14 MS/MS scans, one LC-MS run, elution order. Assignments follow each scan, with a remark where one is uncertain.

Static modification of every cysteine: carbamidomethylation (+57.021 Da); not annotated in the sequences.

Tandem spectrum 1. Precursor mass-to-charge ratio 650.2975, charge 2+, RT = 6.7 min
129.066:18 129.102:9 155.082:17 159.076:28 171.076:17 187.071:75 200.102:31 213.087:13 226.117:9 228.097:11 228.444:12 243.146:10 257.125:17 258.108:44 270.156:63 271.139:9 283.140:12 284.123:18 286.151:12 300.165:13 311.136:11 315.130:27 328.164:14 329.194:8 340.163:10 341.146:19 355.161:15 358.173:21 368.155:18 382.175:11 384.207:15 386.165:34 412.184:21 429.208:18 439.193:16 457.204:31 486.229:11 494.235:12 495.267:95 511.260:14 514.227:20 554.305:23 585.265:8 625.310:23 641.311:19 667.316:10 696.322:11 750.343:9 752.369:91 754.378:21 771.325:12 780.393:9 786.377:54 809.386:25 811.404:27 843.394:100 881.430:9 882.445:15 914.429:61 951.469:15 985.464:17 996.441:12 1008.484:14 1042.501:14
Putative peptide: GEAGAAGP[+15.9949]SGP[+15.9949]AGP[+15.9949]R 0.70
Fragment assignments:
* 786.377 = y8
* 843.394 = y9
* 914.429 = y10
* 985.464 = y11
* 1042.501 = y12
* 187.071 = b2
* 258.108 = b3
* 315.130 = b4
* 386.165 = b5
* 457.204 = b6
* 514.227 = b7
* 771.325 = b10
* 270.156 = y2-H2O
* 271.139 = y2-NH3
* 328.164 = y3-NH3
* 368.155 = b5-H2O
* 439.193 = b6-H2O
* 159.076 = a2
* 358.173 = a5
* 429.208 = a6
* 486.229 = a7
* 200.102 = internal AGA
* 257.125 = internal GAAG
* 355.161 = internal P[+15.9949]AGP[+15.9949]

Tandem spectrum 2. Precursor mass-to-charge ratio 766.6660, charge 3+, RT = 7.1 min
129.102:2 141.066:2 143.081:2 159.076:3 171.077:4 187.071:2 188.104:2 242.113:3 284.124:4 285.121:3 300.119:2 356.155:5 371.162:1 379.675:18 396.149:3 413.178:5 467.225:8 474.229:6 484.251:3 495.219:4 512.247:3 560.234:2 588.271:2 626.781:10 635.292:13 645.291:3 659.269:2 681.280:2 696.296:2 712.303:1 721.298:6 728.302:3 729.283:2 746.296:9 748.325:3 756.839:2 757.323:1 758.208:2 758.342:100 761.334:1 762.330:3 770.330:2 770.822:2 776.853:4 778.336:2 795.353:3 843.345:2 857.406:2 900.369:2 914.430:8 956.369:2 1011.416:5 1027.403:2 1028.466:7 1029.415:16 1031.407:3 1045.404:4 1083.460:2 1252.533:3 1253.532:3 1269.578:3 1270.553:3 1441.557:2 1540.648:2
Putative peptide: GEDGKDGSPGEP[+15.9949]GANGVP[+15.9949]GNP[+15.9949]GER 0.70
Fragment assignments:
* 474.229 = y4
* 588.271 = y5
* 645.291 = y6
* 758.342 = y7
* 379.675 = y7++
* 857.406 = y8
* 914.430 = y9
* 1028.466 = y10
* 1269.578 = y13
* 635.292 = y13++
* 776.853 = y16++
* 187.071 = b2
* 659.269 = b7
* 746.296 = b8
* 843.345 = b9
* 900.369 = b10
* 1029.415 = b11
* 1441.557 = b16
* 721.298 = b16++
* 1540.648 = b17
* 770.822 = b17++
* 371.162 = y7-NH3++
* 1252.533 = y13-NH3
* 626.781 = y13-NH3++
* 413.178 = b9-H2O++
* 1011.416 = b11-H2O
* 159.076 = a2
* 143.081 = internal P[+15.9949]G-CO
* 171.077 = internal P[+15.9949]G
* 242.113 = internal GSP
* 284.124 = internal PGE
* 285.121 = internal P[+15.9949]GN
* 300.119 = internal GEP[+15.9949]
* 356.155 = internal P[+15.9949]GAN
* 512.247 = internal P[+15.9949]GANGV
* 1253.532 = y13-NH3 M+1

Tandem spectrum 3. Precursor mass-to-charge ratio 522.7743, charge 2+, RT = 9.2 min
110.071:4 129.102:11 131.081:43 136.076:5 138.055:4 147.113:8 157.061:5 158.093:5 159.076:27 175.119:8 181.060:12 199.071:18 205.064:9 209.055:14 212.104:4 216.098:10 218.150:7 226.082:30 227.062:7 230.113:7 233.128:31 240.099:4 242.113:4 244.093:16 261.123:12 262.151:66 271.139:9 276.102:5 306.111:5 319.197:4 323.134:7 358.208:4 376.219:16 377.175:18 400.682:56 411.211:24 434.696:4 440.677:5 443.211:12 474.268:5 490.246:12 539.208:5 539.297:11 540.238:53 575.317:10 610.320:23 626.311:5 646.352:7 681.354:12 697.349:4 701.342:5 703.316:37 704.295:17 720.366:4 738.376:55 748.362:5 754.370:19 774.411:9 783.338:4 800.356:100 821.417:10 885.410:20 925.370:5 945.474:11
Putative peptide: VGNAGATGLER 0.85
Mods: none
Molecular formula: C42H73N15O16
Bond coverage: 6 of 10
Organism: Rattus norvegicus
Fragment assignments:
* 175.119 = y1
* 474.268 = y4
* 575.317 = y5
* 646.352 = y6
* 774.411 = y8
* 945.474 = y10
* 271.139 = b3
* 158.093 = y1-NH3
* 129.102 = a2

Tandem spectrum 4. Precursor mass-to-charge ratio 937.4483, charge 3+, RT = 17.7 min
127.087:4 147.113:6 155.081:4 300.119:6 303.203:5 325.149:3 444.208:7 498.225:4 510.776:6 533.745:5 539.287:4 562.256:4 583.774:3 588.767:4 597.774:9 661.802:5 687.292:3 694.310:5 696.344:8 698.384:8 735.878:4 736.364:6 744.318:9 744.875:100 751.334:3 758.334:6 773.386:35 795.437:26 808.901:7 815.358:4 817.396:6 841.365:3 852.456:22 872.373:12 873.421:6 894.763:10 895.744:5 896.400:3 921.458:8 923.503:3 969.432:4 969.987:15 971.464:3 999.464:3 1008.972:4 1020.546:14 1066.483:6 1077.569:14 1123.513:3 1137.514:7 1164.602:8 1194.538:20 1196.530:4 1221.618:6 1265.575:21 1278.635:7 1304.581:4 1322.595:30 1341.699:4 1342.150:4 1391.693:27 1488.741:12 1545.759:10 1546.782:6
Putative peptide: GAP[+15.9949]GEKGEGGP[+15.9949]PGAAGPP[+15.9949]GGSGPAGPP[+15.9949]GPQGVK 0.50; GAP[+15.9949]GEKGEGGPP[+15.9949]GAAGPP[+15.9949]GGSGPAGPP[+15.9949]GPQGVK 0.10
The site of the modification is ambiguous.
Fragment assignments (first sequence):
* 147.113 = y1
* 303.203 = y3
* 698.384 = y7
* 795.437 = y8
* 852.456 = y9
* 923.503 = y10
* 1020.546 = y11
* 510.776 = y11++
* 1077.569 = y12
* 539.287 = y12++
* 1164.602 = y13
* 1221.618 = y14
* 1278.635 = y15
* 1391.693 = y16
* 696.344 = y16++
* 1488.741 = y17
* 744.875 = y17++
* 1545.759 = y18
* 773.386 = y18++
* 808.901 = y19++
* 921.458 = y22++
* 894.763 = y31+++
* 969.432 = b11
* 1066.483 = b12
* 533.745 = b12++
* 1123.513 = b13
* 562.256 = b13++
* 1194.538 = b14
* 597.774 = b14++
* 1265.575 = b15
* 1322.595 = b16
* 661.802 = b16++
* 735.878 = y17-H2O++
* 736.364 = y17-NH3++
* 588.767 = b14-H2O++
* 1304.581 = b16-H2O
* 758.334 = b18-NH3++
* 815.358 = b20-NH3++
* 127.087 = internal PG-CO
* 155.081 = internal PG
* 300.119 = internal P[+15.9949]GE
* 325.149 = internal GGP[+15.9949]P
* 444.208 = internal EKGE

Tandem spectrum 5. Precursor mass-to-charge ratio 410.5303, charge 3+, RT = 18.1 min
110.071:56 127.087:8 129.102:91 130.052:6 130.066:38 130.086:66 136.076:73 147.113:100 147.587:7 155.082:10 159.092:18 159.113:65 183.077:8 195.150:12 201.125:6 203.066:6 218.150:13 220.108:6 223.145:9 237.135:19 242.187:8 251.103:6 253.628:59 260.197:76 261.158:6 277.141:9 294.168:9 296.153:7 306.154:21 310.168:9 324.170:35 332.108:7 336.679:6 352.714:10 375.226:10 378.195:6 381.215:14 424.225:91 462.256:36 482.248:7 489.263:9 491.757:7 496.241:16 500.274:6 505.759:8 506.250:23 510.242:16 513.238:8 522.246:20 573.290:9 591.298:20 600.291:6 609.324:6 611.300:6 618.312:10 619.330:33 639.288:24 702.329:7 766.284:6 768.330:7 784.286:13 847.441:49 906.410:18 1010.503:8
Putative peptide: SVHWEESDIK 0.99
Mods: none
Molecular formula: C54H80N14O19
Bond coverage: 8 of 9
Organism: Rattus norvegicus
Fragment assignments:
* 147.113 = y1
* 260.197 = y2
* 375.226 = y3
* 462.256 = y4
* 591.298 = y5
* 296.153 = y5++
* 522.246 = y8++
* 324.170 = b3
* 510.242 = b4
* 639.288 = b5
* 768.330 = b6
* 129.102 = y1-H2O
* 130.086 = y1-NH3
* 242.187 = y2-H2O
* 573.290 = y5-H2O
* 702.329 = y6-H2O
* 513.238 = y8-H2O++
* 306.154 = b3-H2O
* 159.113 = a2
* 482.248 = a4
* 203.066 = internal SD
* 237.135 = internal VH
* 332.108 = internal ESD
* 110.071 = imm H
* 159.092 = imm W

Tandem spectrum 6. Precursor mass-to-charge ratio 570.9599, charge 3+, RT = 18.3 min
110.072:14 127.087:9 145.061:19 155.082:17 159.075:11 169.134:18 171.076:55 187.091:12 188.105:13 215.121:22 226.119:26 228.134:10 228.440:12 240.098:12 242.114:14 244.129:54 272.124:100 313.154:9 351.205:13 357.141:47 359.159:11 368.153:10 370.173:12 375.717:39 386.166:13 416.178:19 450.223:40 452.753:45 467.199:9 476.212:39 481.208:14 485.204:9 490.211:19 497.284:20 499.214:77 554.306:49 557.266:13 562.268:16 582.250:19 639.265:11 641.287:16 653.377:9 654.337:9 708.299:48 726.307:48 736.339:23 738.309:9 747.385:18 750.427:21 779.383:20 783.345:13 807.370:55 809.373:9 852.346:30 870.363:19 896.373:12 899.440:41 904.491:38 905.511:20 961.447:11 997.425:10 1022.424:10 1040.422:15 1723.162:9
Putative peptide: AGLHGDQGAPGPVGPAGPR 0.90
Mods: none
Molecular formula: C73H115N25O23
Bond coverage: 6 of 18
Organism: Rattus norvegicus
Fragment assignments:
* 497.284 = y5
* 554.306 = y6
* 653.377 = y7
* 750.427 = y8
* 375.717 = y8++
* 904.491 = y10
* 452.753 = y10++
* 736.339 = b8
* 807.370 = b9
* 961.447 = b11
* 779.383 = a9
* 226.119 = internal GAP
* 351.205 = internal PGPV
* 110.072 = imm H

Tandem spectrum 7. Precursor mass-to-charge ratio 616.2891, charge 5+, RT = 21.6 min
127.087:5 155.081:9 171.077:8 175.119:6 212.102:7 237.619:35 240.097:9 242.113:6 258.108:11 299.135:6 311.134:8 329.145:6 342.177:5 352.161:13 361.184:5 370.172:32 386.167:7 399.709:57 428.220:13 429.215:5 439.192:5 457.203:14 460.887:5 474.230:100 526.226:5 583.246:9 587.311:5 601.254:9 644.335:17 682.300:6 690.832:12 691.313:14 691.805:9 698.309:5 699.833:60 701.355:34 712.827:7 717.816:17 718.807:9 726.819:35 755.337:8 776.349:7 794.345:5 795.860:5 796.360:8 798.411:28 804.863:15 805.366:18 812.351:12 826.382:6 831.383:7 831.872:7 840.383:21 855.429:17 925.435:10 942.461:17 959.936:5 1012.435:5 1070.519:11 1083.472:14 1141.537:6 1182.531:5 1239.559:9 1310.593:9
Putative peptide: GPSGAP[+15.9949]GP[+15.9949]DGNKGEAGAVGAP[+15.9949]GSAGASGPGGLP[+15.9949]GER 0.60
Fragment assignments:
* 175.119 = y1
* 361.184 = y3
* 474.230 = y4
* 237.619 = y4++
* 587.311 = y5
* 644.335 = y6
* 701.355 = y7
* 798.411 = y8
* 399.709 = y8++
* 855.429 = y9
* 428.220 = y9++
* 942.461 = y10
* 1070.519 = y12
* 699.833 = y16++
* 155.081 = b2
* 242.113 = b3
* 299.135 = b4
* 370.172 = b5
* 726.819 = b17++
* 776.349 = b18++
* 804.863 = b19++
* 840.383 = b20++
* 457.203 = y4-NH3
* 342.177 = y7-H2O++
* 690.832 = y16-H2O++
* 352.161 = b5-H2O
* 682.300 = b16-H2O++
* 717.816 = b17-H2O++
* 795.860 = b19-H2O++
* 796.360 = b19-NH3++
* 831.383 = b20-H2O++
* 831.872 = b20-NH3++
* 959.936 = b23-H2O++
* 127.087 = a2
* 171.077 = internal P[+15.9949]G
* 212.102 = internal GPG
* 240.097 = internal GEA-H2O
* 258.108 = internal GEA
* 329.145 = internal SGAP[+15.9949]
* 386.167 = internal P[+15.9949]GSAG
* 805.366 = b19++ M+1

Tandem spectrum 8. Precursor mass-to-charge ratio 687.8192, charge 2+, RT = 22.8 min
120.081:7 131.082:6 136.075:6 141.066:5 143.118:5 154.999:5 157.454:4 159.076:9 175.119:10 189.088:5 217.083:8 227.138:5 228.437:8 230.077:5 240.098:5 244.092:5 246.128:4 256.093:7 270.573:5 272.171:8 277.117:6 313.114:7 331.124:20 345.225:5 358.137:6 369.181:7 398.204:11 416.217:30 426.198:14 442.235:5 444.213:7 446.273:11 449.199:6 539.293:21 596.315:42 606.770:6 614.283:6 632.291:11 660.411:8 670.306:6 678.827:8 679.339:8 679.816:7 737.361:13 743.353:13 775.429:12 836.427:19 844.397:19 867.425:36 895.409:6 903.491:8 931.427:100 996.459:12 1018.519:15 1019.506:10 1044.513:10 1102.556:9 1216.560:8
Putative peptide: GTDGISTM[+15.9949]GPP[+15.9949]GPR 0.70
Fragment assignments:
* 175.119 = y1
* 272.171 = y2
* 539.293 = y5
* 596.315 = y6
* 743.353 = y7
* 844.397 = y8
* 931.427 = y9
* 1044.513 = y10
* 1216.560 = y12
* 159.076 = b2
* 331.124 = b4
* 444.213 = b5
* 632.291 = b7
* 867.425 = y9-CH4SO
* 141.066 = b2-H2O
* 256.093 = b3-H2O
* 313.114 = b4-H2O
* 426.198 = b5-H2O
* 614.283 = b7-H2O
* 131.082 = a2
* 189.088 = internal ST
* 217.083 = internal TD

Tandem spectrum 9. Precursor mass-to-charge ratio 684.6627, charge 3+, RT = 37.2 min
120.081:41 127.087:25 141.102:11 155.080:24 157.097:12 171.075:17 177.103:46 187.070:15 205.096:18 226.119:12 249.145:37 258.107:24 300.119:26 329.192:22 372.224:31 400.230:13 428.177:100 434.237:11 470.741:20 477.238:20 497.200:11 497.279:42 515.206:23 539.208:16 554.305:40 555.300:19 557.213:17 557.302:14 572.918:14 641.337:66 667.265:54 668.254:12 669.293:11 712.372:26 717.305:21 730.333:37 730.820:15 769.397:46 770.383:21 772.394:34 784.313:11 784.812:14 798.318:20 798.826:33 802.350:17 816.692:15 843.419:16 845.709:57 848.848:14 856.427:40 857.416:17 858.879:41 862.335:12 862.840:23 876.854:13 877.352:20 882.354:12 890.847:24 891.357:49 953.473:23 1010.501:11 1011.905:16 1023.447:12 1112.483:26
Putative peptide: GEVGPAGPN[+0.9840]GFAGPAGSAGQPGAK 0.65
Fragment assignments:
* 372.224 = y4
* 557.302 = y6
* 772.394 = y9
* 843.419 = y10
* 470.741 = y11++
* 187.070 = b2
* 1112.483 = b13
* 120.081 = imm F

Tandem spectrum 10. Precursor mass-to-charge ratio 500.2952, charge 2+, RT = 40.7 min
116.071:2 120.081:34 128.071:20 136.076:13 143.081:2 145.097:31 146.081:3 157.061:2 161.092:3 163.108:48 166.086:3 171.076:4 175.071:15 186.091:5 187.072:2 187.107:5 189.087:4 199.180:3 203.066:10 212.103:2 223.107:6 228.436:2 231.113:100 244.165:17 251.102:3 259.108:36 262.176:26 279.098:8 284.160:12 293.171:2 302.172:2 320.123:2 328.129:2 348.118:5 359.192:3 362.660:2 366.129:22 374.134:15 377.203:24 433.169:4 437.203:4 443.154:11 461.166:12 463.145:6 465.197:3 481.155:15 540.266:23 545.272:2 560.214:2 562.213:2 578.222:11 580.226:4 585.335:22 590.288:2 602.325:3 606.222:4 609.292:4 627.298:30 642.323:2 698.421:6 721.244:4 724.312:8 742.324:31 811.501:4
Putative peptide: STLLPNINK 0.30
Fragment assignments:
* 585.335 = y5
* 293.171 = y5++
* 698.421 = y6
* 811.501 = y7
* 189.087 = b2
* 302.172 = b3
* 171.076 = b2-H2O
* 284.160 = b3-H2O
* 161.092 = a2

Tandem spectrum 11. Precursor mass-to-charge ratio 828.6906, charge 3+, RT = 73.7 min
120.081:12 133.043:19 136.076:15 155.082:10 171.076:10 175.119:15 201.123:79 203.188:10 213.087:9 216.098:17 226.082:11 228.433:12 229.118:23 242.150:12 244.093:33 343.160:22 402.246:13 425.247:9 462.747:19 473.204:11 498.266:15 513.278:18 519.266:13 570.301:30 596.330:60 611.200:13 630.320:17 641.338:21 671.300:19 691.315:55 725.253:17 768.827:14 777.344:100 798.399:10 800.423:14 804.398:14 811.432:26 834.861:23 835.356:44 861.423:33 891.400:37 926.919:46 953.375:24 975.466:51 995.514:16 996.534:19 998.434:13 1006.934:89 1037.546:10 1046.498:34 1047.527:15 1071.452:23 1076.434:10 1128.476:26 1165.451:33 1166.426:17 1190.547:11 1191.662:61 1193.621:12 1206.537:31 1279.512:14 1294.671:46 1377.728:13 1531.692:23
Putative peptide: DINECALDPDICANGICENLR, carrying a sodium ion in place of a proton (+21.982 Da) at an undetermined site 0.90
Fragment assignments:
* 175.119 = y1
* 402.246 = y3
* 691.315 = y5
* 804.398 = y6
* 861.423 = y7
* 975.466 = y8
* 1046.498 = y9
* 1206.537 = y10
* 1531.692 = y13
* 834.861 = y14++
* 891.400 = y15++
* 926.919 = y16++
* 1006.934 = y17++
* 1071.452 = y18++
* 1128.476 = y19++
* 229.118 = b2
* 343.160 = b3
* 953.375 = b8
* 1165.451 = b10
* 513.278 = y4-H2O
* 998.434 = y17-NH3++
* 201.123 = a2
* 213.087 = internal PD
* 216.098 = internal NE-CO
* 226.082 = internal NE-H2O
* 244.093 = internal NE
* 133.043 = imm C(cam)
* 835.356 = y14++ M+1

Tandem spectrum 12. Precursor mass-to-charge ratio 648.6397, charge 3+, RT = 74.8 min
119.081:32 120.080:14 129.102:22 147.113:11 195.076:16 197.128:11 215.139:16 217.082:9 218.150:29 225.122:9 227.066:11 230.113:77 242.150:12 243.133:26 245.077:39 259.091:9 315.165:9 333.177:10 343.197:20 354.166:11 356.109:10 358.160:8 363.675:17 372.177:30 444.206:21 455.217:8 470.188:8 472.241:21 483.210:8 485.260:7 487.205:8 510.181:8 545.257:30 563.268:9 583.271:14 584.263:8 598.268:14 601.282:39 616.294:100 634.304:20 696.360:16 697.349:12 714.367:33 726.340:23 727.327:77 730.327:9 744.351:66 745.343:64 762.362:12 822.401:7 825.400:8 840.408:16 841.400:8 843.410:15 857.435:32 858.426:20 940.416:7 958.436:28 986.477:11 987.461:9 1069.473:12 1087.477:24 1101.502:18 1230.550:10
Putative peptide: unknown

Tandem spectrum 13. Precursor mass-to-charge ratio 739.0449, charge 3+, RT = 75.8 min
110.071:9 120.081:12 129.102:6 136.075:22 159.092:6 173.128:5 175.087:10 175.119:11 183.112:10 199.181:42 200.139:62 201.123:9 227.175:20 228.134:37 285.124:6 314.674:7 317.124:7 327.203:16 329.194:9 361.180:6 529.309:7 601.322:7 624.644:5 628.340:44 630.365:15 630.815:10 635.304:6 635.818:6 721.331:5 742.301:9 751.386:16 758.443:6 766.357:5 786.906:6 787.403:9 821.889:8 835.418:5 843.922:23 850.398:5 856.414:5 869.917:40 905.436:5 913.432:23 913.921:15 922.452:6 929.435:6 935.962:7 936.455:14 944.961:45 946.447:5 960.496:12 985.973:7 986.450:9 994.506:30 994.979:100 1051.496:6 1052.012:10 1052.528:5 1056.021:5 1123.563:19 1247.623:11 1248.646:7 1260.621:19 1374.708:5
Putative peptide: NLVW[+15.9949]NAGALHYSDEVEIIR 0.90
Mods: oxidation on W4
Molecular formula: C99H151N27O31
Bond coverage: 10 of 18
Organism: Rattus norvegicus
Fragment assignments:
* 175.119 = y1
* 758.443 = y6
* 960.496 = y8
* 1123.563 = y9
* 1260.621 = y10
* 630.815 = y10++
* 751.386 = y13++
* 786.906 = y14++
* 843.922 = y15++
* 944.961 = y16++
* 994.506 = y17++
* 228.134 = b2
* 327.203 = b3
* 835.418 = y15-NH3++
* 935.962 = y16-H2O++
* 936.455 = y16-NH3++
* 985.973 = y17-NH3++
* 200.139 = a2
* 199.181 = internal II-CO
* 227.175 = internal II
* 317.124 = internal W[+15.9949]N
* 110.071 = imm H
* 136.075 = imm Y
* 159.092 = imm W
* 787.403 = y14++ M+1

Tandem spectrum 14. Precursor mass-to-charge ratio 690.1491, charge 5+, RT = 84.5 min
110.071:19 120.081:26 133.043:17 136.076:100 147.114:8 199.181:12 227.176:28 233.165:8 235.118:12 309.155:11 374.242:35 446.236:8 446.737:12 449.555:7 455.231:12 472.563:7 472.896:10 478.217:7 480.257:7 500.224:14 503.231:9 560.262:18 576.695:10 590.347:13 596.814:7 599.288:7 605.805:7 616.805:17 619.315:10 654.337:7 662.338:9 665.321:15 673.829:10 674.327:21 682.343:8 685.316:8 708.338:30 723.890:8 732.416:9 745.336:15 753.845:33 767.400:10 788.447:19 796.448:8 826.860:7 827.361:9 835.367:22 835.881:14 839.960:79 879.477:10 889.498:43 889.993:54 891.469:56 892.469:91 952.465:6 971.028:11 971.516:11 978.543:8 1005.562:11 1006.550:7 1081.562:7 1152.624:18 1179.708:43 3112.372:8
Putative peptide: HPPEN[+0.9840]GKPNFLNCYVSQFHPPQIEIELLK 0.70; HPPENGKPN[+0.9840]FLNCYVSQFHPPQIEIELLK 0.10
The site of the modification is ambiguous.
Fragment assignments (first sequence):
* 147.114 = y1
* 1179.708 = y10
* 590.347 = y10++
* 732.416 = y12++
* 796.448 = y13++
* 839.960 = y14++
* 889.498 = y15++
* 971.028 = y16++
* 235.118 = b2
* 560.262 = b10++
* 616.805 = b11++
* 673.829 = b12++
* 449.555 = b12+++
* 753.845 = b13++
* 835.367 = b14++
* 478.217 = b9-NH3++
* 665.321 = b12-NH3++
* 745.336 = b13-NH3++
* 826.860 = b14-NH3++
* 199.181 = internal LL-CO
* 227.176 = internal LL
* 500.224 = internal SQFH
* 110.071 = imm H
* 120.081 = imm F
* 133.043 = imm C(cam)
* 136.076 = imm Y
* 827.361 = b14-NH3++ M+1
* 889.993 = y15++ M+1

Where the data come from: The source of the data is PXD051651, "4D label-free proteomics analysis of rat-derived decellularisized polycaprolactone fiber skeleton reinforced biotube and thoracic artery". Species of origin: Rattus norvegicus. Decellularized scaffolds trypsin-digested; peptides separated on EASY-nLC 1000 nano-UHPLC, NSI ionization, analysed label-free (4D) on Orbitrap Exploris 480. Recorded for this sample: material: decellularized polycaprolactone fiber reinforced biotube. Proteolytic enzyme: trypsin. Fragmentation by HCD.